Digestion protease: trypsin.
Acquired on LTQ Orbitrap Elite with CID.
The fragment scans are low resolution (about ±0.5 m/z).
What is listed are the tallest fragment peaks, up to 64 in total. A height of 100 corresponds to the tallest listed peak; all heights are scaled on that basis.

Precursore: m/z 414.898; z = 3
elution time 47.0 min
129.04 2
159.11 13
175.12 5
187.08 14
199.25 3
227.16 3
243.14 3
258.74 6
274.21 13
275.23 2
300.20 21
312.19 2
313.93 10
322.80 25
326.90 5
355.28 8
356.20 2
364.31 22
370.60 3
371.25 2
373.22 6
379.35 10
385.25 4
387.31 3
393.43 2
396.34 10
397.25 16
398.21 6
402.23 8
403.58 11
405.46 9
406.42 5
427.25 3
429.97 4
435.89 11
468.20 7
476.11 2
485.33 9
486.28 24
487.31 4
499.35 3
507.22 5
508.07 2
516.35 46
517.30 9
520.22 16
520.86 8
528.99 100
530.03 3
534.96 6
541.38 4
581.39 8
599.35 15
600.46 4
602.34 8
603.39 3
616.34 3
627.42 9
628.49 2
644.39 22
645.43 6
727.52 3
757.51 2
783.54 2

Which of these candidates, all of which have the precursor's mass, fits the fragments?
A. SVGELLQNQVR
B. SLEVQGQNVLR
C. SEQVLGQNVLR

A
Tally of matched b and y ions: 16 for A, 2 for B and 2 for C.

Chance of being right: 0.99
Fragment assignments: a2 = 159.11, y1 = 175.12, b2 = 187.08, y2 = 274.21, b6^2 = 300.20, y5^2 = 322.80, b7-H2O^2 or b4-H2O = 355.28, b7^2 = 364.31, b4 = 373.22, y6^2 = 379.35, y3-NH3 = 385.25, y3 = 402.23, y7^2 = 435.89, b9^2 = 485.33, b5 = 486.28, b5 iso1 = 487.31, y4 = 516.35, y4 iso1 = 517.30, y9^2 = 528.99, b6-H2O = 581.39, b6 = 599.35, b6 iso1 = 600.46, y5 = 644.39, y5 iso1 = 645.43, b7 = 727.52, y6 = 757.51